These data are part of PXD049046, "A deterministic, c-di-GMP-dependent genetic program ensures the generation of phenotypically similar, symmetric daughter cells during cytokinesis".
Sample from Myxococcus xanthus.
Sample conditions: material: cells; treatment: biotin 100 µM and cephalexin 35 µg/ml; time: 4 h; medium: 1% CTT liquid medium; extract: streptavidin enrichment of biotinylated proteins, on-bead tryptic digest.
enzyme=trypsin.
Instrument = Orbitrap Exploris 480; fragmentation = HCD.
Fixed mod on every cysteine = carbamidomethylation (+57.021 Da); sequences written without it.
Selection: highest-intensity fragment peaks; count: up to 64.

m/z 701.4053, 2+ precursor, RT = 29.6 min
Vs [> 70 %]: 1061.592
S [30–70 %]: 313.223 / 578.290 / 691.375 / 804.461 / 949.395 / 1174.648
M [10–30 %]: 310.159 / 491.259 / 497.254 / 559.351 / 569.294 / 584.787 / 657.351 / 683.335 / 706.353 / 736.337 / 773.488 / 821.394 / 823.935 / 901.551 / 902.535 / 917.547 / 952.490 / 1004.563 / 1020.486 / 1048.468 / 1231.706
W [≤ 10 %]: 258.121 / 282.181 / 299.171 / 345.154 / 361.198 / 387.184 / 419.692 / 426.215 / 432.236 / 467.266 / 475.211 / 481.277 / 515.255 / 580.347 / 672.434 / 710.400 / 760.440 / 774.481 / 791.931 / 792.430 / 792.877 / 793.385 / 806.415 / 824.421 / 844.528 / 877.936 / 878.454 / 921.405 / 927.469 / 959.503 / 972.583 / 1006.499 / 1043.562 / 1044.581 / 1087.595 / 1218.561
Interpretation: VAGIGSLLLSGTSAR
Probability correct: 99%
Modified residues: none | Formula: C60H108N18O20 | Monoisotopic mass: 1400.7987 Da | Backbone bonds with an ion: 7 of 14 | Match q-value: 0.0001 | Protein: Immunity 49 family protein (HNV28_26270, A0A7Y4IM55) | Measured neutral mass: 1400.796 Da
Explained peaks:
299.171: internal-AGIG
467.266: b6-H2O+
491.259: y5+
578.290: y6+
580.347: b7-H2O+
691.375: y7+
804.461: y8+
917.547: y9+
1044.581: y11-NH3+
1061.592: y11+
1231.706: y13+
Another precursor seems to contribute: DFTDRDAQVLGLSTDSEFVHHAWR, 4+, precursor 701.34. Ions: y2+ 361.198, y3+ 432.236, y4+ 569.294, y5+ 706.353, y7+ 952.490, b9+ 1048.468